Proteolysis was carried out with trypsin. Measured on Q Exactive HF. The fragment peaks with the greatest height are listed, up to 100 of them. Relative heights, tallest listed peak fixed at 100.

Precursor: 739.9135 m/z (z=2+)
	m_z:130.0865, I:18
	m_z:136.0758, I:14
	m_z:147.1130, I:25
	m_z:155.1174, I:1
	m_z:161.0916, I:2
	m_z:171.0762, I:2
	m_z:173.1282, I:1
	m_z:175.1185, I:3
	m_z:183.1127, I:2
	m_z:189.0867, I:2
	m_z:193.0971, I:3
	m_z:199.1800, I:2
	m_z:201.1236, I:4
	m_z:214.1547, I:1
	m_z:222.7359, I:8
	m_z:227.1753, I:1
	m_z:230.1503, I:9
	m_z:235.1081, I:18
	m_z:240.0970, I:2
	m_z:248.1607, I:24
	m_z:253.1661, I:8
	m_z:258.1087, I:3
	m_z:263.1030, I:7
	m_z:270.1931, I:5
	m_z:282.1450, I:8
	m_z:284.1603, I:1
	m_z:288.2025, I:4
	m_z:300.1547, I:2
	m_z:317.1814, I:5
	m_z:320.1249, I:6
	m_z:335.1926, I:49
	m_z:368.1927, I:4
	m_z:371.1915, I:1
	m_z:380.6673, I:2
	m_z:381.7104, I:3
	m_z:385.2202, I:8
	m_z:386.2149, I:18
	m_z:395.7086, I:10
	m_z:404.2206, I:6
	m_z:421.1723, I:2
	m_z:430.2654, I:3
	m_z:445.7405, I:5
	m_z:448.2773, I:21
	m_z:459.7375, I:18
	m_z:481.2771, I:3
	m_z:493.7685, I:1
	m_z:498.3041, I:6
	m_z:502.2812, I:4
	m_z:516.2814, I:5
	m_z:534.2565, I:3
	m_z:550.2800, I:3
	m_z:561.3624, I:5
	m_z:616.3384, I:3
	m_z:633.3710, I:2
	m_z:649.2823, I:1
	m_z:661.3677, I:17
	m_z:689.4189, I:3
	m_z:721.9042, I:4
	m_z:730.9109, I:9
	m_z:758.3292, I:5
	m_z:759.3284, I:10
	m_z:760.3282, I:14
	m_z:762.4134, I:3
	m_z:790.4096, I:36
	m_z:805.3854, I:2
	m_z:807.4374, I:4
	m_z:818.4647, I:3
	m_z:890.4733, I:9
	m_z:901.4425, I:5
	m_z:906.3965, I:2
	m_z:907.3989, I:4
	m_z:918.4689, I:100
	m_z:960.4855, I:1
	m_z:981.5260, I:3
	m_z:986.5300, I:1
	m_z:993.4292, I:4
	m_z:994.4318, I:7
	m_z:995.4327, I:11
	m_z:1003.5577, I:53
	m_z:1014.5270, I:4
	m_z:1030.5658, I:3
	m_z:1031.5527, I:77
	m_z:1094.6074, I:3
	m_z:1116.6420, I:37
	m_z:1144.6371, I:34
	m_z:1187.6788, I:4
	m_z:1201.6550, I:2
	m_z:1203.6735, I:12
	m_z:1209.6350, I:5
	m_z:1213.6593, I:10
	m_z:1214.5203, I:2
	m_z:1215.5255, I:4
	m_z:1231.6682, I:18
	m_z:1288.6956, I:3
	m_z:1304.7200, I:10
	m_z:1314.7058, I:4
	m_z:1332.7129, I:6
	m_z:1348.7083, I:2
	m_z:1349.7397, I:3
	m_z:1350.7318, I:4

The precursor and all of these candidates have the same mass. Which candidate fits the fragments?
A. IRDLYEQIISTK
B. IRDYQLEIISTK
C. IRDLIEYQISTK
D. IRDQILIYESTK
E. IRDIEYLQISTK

A
How many b and y ions does each candidate match? 24 for A, 17 for B, 16 for C, 11 for D and 19 for E.

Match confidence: near certain
Fragment matches:
  130.0865 y1-NH3
  136.0758 imm(Y)
  147.1130 y1
  161.0916 ST-CO internal
  171.0762 ST-H2O internal
  173.1282 IS-CO internal
  183.1127 IS-H2O internal
  189.0867 ST internal
  199.1800 II-CO internal
  201.1236 IS internal
  227.1753 II internal
  230.1503 y2-H2O
  240.0970 EQ-H2O internal
  248.1607 y2
  253.1661 b2-NH3
  258.1087 EQ internal
  270.1931 b2
  317.1814 y3-H2O
  335.1926 y3
  368.1927 b3-NH3
  371.1915 EQI internal
  385.2202 b3
  395.7086 b6++
  421.1723 YEQ internal
  430.2654 y4-H2O
  448.2773 y4
  459.7375 b7++
  481.2771 b4-NH3
  498.3041 b4
  516.2814 b8++
  534.2565 LYEQ internal
  561.3624 y5
  616.3384 b10++
  633.3710 a5
  661.3677 b5
  689.4189 y6
  730.9109 parent-H2O++
  762.4134 a6
  790.4096 b6
  818.4647 y7
  890.4733 a7
  901.4425 b7-NH3
  918.4689 b7
  981.5260 y8
  1003.5577 a8
  1014.5270 b8-NH3
  1031.5527 b8
  1094.6074 y9
  1116.6420 a9
  1144.6371 b9
  1203.6735 a10
  1209.6350 y10
  1213.6593 b10-H2O
  1231.6682 b10
  1304.7200 a11
  1314.7058 b11-H2O
  1332.7129 b11
  1348.7083 y11-NH3